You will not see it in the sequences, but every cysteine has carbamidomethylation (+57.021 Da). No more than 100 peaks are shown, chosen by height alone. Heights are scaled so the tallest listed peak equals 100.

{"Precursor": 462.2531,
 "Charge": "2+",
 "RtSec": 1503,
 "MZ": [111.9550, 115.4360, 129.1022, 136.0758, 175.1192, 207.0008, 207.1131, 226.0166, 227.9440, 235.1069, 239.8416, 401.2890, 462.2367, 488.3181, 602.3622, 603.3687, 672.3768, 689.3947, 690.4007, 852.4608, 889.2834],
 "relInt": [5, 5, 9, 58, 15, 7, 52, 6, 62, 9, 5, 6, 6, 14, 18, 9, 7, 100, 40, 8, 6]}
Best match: AYSNSIIR, probability 0.99
Modifications: none
Calculated mass: 922.4872 Da
Intensity explained: 75%
Bonds covered: 6 of 7
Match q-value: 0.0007
Source protein: WD repeat-containing protein 13 (Wdr13, A0AAX6SAR3)
Protein positions: 116-123
Species: Heterocephalus glaber
Stretches of unproven order: none
Marked peaks: 175.12 y1 | 401.29 y3 | 488.32 y4 | 602.36 y5 | 689.39 y6 | 852.46 y7 | 235.11 b2 | 672.38 y6-NH3 | 207.11 a2 | 136.08 immonium Y | 603.37 y5 M+1 | 690.40 y6 M+1

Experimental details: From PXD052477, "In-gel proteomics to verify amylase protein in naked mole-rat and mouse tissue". Organisms in this study: Mus musculus and Heterocephalus glaber. Sample details: extract: in-gel tryptic digest. Digest: trypsin. MS instrument: Orbitrap Exploris 480 | fragmentation: HCD.